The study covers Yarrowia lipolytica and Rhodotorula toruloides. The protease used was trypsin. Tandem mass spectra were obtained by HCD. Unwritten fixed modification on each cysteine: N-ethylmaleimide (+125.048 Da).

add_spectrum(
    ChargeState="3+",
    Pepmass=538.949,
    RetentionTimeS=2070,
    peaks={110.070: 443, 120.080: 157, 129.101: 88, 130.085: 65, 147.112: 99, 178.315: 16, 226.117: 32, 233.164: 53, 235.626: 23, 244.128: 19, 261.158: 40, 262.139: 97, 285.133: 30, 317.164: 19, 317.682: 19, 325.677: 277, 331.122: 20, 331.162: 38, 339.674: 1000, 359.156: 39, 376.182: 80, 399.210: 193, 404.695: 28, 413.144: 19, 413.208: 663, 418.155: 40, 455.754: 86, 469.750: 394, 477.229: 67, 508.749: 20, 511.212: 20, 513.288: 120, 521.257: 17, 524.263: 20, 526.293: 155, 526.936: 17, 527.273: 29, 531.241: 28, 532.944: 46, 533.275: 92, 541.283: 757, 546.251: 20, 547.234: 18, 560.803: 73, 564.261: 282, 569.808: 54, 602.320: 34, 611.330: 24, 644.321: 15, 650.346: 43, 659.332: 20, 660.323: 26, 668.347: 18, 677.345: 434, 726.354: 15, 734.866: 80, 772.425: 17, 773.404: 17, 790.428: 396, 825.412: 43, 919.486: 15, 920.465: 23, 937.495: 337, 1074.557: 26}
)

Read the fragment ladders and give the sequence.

With a charge of 3+, the precursor at m/z 538.949 amounts to 1613.825 Da as a neutral molecule.

Beginning at water plus a proton (19.018), read the y ions from the C-terminus:
y1 147.112: +128.094 = K
y2 262.139: +115.027 = D
y3 376.182: +114.043 = N
y4 477.229: +101.047 = T
y5 564.261: +87.032 = S
y6 677.345: +113.084 = L/I
y7 790.428: +113.083 = L/I
y8 937.495: +147.067 = F
y9 1074.557: +137.062 = H
Gap from the last y ion to MH+: 540.28 = a gap, left open

The b series goes from the N-terminus, and its starting value is a proton (1.007):
b 399.210: +398.203 = a gap, left open
b 541.283: +142.073 = maybe A + A
b 825.412: +284.129 = a mass that would fit F + H

Together the steps give (398.203 Da)(142.073 Da)HFLLSTNDK, with each open stretch written as its mass. Leu and Ile weigh the same, so both are written L.

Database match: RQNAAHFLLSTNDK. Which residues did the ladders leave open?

398.203 = RQN (calculated 398.203)
142.073 = AA (calculated 142.074)
The whole peptide comes to 1613.827 Da, against 1613.825 measured.

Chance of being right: 99%
Labelled peaks: 339.674 b6++, 541.283 b5, 413.208 b7++, 110.070 Imm-H, 677.345 y6, 790.428 y7, 469.750 b8++, 937.495 y8, 564.261 y5, 399.210 b3, 120.080 Imm-F, 526.293 b9++, 513.288 a5, 147.112 y1, 262.139 y2, 533.275 precursor-NH3+++, 129.101 y1-H2O, 376.182 y3, 734.866 b13++, 560.803 b10-H2O++, 477.229 y4, 130.085 y1-NH3, 569.808 b10++, 233.164 FL-CO internal, 532.944 precursor-H2O+++, 825.412 b7, 261.158 FL internal, 418.155 STND internal, 359.156 y3-NH3, 331.162 b6-NH3++, 285.133 HF internal, 404.695 b7-NH3++, 1074.557 y9, 611.330 b11-H2O++, 920.465 y8-NH3, 235.626 b4++, 546.251 y5-H2O, 659.332 y6-H2O, 331.122 TND internal, 244.128 y2-H2O, 547.234 y5-NH3, 668.347 b12-H2O++, 772.425 y7-H2O, 773.404 y7-NH3, 726.354 b13-NH3++, 919.486 y8-H2O